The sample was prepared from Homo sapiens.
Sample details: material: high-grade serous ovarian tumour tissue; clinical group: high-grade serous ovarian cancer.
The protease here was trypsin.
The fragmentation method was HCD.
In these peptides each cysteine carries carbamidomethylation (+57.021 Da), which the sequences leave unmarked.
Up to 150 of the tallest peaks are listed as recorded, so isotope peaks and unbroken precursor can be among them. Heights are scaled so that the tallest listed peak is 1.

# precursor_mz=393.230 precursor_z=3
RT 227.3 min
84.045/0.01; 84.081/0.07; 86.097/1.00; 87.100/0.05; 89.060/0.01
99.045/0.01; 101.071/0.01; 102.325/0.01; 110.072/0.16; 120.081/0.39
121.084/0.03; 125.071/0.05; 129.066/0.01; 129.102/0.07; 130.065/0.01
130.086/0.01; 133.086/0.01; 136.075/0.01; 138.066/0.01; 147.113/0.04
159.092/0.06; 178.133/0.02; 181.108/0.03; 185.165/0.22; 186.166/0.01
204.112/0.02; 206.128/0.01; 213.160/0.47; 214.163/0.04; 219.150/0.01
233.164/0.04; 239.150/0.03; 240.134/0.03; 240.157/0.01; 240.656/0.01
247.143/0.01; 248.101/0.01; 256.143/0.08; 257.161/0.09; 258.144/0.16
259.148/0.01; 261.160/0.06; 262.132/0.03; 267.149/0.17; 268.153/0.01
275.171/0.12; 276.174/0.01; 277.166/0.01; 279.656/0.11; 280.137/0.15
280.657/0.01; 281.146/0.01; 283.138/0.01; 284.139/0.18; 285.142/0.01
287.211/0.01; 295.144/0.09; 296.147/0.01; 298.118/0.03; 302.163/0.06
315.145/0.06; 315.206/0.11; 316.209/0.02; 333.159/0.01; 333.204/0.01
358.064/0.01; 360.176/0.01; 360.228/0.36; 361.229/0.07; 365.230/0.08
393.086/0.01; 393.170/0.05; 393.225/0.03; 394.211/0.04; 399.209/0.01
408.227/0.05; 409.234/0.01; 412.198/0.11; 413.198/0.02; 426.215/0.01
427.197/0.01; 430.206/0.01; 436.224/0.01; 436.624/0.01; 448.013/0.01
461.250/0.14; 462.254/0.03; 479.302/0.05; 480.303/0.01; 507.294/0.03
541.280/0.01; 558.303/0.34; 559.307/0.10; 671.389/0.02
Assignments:
mz,ion
86.097,L/I immonium
213.160,b(2)
120.081,F immonium
360.228,b(3)
558.303,y(4)
185.165,a(2)
284.139,internal-PW
267.149,internal-FF-CO
258.144,y(2)-NH3
461.250,y(3)
275.171,y(2)
279.656,y(4)^2
412.198,internal-PWQ
559.307,y(4) M+1
257.161,y(2)-H2O
295.144,internal-FF
256.143,internal-PW-CO
361.229,b(3) M+1
84.081,K-NH3 immonium
129.102,y(1)-H2O
261.160,internal-IF
159.092,W immonium
315.145,internal-WQ
479.302,a(4)
408.227,internal-IFF
87.100,L/I immonium M+1
147.113,y(1)
233.164,internal-IF-CO
214.163,b(2) M+1
462.254,y(3) M+1
507.294,b(4)
121.084,F immonium M+1
671.389,y(5)
413.198,internal-PWQ M+1
268.153,internal-FF-CO M+1
101.071,Q immonium
285.142,internal-PW M+1
296.147,internal-FF M+1
259.148,y(2)-NH3 M+1
84.045,Q-NH3 immonium
186.166,a(2) M+1
130.086,y(1)-NH3
541.280,y(4)-NH3
480.303,a(4) M+1
276.174,y(2) M+1
409.234,internal-IFF M+1
Peptide candidates:
  VIFFLPWQK, 99%
Elemental formula: C62H88N12O11
Backbone bonds with an ion: 7 of 8
Protein match: Glycerol-3-phosphate dehydrogenase, mitochondrial (GPD2, P43304)
Location: 340-348
Observed mass: 1176.668 Da